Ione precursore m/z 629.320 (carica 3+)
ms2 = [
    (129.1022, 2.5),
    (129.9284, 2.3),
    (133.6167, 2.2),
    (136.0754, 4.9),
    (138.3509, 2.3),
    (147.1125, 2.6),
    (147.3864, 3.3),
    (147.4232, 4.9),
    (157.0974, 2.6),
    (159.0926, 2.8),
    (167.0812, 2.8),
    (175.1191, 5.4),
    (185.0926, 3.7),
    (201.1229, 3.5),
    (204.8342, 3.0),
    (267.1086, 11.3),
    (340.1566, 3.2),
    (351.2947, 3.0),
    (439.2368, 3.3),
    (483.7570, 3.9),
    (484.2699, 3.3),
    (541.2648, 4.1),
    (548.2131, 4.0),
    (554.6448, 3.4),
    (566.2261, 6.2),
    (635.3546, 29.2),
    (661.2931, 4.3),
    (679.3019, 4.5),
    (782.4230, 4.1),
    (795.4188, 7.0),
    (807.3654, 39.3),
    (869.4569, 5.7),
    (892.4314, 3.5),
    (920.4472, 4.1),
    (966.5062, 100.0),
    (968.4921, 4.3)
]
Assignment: HEPDSLQIPSFPVYTR [firm, 99%]
Explained intensity: 83%; Organism: Trichoplusia ni; Neutral mass: 1884.938 Da; Order taken from the database: H1-E2, P3-S5, P12-V13, Y14-T15
Fragment assignments: 966.5062 -> y8, 807.3654 -> b7, 635.3546 -> y5, 267.1086 -> b2, 566.2261 -> b5, 869.4569 -> y7, 175.1191 -> y1, 136.0754 -> imm. Y, 679.3019 -> b6, 661.2931 -> b6-H2O, 782.4230 -> y6, 541.2648 -> internal PDSLQ, 920.4472 -> b8, 548.2131 -> b5-H2O, 483.7570 -> y8++, 185.0926 -> internal PS, 201.1229 -> internal SL, 439.2368 -> y3, 340.1566 -> b6++, 167.0812 -> internal PS-H2O, 157.0974 -> internal PS-CO

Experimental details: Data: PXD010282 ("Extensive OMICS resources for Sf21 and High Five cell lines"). The study's record names Spodoptera frugiperda and Trichoplusia ni. The sample: strain: High Five; material: cells; extract: tryptic peptides, high pH reversed-phase prefractionated; method: MaxQuant Andromeda peak list, HCD FTMS. Digested with trypsin. Fragment m/z values are singly charged equivalents where a charge could be assigned, and as recorded otherwise.